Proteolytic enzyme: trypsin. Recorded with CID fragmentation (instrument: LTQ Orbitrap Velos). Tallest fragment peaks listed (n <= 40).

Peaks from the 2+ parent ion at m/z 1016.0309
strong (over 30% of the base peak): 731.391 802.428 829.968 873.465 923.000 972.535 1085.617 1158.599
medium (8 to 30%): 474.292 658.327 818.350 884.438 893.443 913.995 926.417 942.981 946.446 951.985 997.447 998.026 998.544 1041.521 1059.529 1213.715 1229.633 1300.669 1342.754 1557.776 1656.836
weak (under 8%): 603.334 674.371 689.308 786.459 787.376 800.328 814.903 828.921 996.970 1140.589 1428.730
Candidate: ADADSTKEKLVAAGAEVEVK (confident, 99%)
Molecular formula: C86H147N23O33; Error: -2.9 ppm; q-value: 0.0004; Neutral mass: 2030.047 Da; Residues whose order the peaks leave open: A1-D2, A3-D4, T6-K7
Ions assigned: 474.292 = y4, 603.334 = y5, 674.371 = y6, 689.308 = b7, 731.391 = y7, 786.459 = y15++, 802.428 = y8, 818.350 = b8, 828.921 = b17++, 829.968 = y16++, 873.465 = y9, 884.438 = b18-H2O++, 893.443 = b18++, 913.995 = y18-H2O++, 923.000 = y18++, 942.981 = b19++, 946.446 = b9, 972.535 = y10, 1041.521 = b10-H2O, 1059.529 = b10, 1085.617 = y11, 1140.589 = b11-H2O, 1158.599 = b11, 1213.715 = y12, 1229.633 = b12, 1300.669 = b13, 1342.754 = y13, 1428.730 = b15, 1557.776 = b16, 1656.836 = b17